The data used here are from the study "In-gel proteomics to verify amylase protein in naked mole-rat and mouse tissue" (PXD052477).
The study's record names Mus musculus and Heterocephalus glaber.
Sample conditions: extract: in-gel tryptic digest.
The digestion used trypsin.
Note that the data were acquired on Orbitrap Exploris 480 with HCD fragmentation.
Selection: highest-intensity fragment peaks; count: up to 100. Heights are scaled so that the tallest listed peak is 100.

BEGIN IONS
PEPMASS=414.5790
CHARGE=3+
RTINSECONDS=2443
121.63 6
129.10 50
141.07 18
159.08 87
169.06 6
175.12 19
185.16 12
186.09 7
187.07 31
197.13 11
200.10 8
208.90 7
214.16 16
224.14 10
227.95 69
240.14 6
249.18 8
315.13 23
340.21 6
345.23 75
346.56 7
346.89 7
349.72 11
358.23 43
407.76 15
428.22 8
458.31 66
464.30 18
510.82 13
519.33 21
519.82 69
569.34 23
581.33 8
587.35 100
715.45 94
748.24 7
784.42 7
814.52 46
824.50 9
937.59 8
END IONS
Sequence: DAQLVKELGLR (prob. 0.99)
Modified residues: none | Formula: C54H96N16O17 | Calculated monoisotopic mass: 1240.7139 Da | Backbone bonds with an ion: 8 of 10 | Protein: Persulfide dioxygenase ETHE1, mitochondrial (Ethe1, G5AZP0) | Residues: 61-71 | Taxon: Heterocephalus glaber | Measured neutral mass: 1240.715 Da
Fragment ions:
a2	159.08
b2-H2O	169.06
y1	175.12
b2	187.07
int. AQ	200.10
b3	315.13
y3	345.23
y6-NH3^2	349.72
y6^2	358.23
y7^2	407.76
b4	428.22
y4	458.31
y8^2	464.30
y9-H2O^2	519.33
y9-NH3^2	519.82
y5-H2O	569.34
y5	587.35
y6	715.45
b7	784.42
y7	814.52